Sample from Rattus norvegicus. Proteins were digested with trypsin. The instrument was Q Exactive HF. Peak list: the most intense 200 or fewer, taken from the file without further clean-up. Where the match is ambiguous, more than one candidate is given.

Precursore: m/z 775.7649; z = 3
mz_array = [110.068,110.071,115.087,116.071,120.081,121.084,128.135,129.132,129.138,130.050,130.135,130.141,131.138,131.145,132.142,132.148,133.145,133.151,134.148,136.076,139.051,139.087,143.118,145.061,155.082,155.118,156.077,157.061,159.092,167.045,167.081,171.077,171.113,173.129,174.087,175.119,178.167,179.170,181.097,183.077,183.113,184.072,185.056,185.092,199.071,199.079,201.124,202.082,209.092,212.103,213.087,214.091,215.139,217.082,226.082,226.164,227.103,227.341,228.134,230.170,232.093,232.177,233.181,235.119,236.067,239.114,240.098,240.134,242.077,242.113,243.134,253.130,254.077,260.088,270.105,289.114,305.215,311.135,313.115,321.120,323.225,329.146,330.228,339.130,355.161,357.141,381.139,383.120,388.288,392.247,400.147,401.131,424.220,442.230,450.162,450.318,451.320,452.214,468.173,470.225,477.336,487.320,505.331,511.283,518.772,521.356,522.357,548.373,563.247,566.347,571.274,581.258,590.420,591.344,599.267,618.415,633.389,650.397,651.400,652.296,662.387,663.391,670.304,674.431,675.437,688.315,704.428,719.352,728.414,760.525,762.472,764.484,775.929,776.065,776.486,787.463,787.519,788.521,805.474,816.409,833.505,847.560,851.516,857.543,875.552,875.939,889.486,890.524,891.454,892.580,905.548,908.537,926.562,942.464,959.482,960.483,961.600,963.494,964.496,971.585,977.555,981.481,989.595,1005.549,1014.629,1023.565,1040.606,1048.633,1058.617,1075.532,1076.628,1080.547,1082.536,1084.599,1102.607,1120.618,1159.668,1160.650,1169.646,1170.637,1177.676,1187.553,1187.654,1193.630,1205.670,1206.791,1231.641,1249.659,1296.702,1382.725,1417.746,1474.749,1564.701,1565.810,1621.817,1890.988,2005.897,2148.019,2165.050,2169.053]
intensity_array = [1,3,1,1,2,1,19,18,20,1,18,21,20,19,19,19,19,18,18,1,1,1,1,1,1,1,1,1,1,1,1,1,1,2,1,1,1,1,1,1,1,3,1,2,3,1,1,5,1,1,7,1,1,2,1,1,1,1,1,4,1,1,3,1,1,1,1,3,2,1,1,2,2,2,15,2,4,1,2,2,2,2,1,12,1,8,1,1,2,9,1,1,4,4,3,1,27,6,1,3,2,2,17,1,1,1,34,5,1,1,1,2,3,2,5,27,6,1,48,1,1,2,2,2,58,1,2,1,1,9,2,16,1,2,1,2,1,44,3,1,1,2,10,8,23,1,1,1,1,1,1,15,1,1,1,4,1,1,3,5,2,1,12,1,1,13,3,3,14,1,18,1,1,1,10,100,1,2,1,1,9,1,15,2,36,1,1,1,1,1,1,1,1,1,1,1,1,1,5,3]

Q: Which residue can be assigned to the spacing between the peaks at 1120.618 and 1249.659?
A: The spacing comes out at 129.041. That corresponds to glutamate (E), residue mass 129.043.

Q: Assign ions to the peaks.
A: y1 +K[TMTpro] (451.320), y1 2+ (226.164), y2 +A (522.357), y3 +E (651.400), y4 +I (764.484), y5 +S (851.516), y6 +G (908.537), y7 +N[Deamidated] (1023.565), y8 +P (1120.618), y9 +E (1249.659), b1 +[TMTpro]-S (392.247), b2 +L (505.331), b3 +L (618.415), b4 +G (675.437), b5 +L (788.521), b6 +S (875.552), b7 +N (989.595), b8 +S (1076.628), b9 +E (1205.670), b11 +PN[Deamidated] (1417.746), y3-H2O (633.389), y5-H2O (833.505), y6-H2O (890.524), y7-H2O (1005.549), y8-H2O (1102.607), y9-H2O (1231.641), b2-H2O (487.320), b6-H2O (857.543), b7-H2O (971.585), b8-H2O (1058.617), b9-H2O (1187.654), a2 (477.336), a3 (590.420), a5 (760.525), a6 (847.560), a7 (961.600), a8 (1048.633), a9 (1177.676), internal LG-CO (143.118), internal GS (145.061), internal LG (171.113), internal LS-CO (173.129), internal SN-CO (174.087), internal LS-H2O (183.113), internal SN-H2O (184.072), internal PN[Deamidated]-CO (185.092), internal SE-H2O (199.071), internal LS (201.124), internal SN (202.082), internal EP-H2O (209.092), internal PN[Deamidated] (213.087), internal IE-CO (215.139), internal SE (217.082), internal EP (227.103), internal N[Deamidated]GS-H2O (242.077), internal IE (243.134), internal N[Deamidated]GS (260.088), internal SNS (289.114), internal PN[Deamidated]GS (357.141), internal PN[Deamidated]GSI (470.225), internal PN[Deamidated]GSIE (599.267), cleaved tag (305.215), tag reporter (128.135), tag reporter (129.132), tag reporter (129.138), tag reporter (130.135), tag reporter (130.141), tag reporter (131.138), tag reporter (131.145), tag reporter (132.142), tag reporter (132.148), tag reporter (133.145), tag reporter (133.151), tag reporter (134.148), internal PN[Deamidated] isotope (214.091)

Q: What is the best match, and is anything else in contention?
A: [TMTpro]-SLLGLSNSEPN[Deamidated]GSIEAK[TMTpro] (prob. 0.99)

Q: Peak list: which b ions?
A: b1, b2, b3, b4, b5, b6, b7, b8, b9 and b11.

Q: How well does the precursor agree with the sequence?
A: m/z (calc) = 775.7646; error = +0.4 ppm.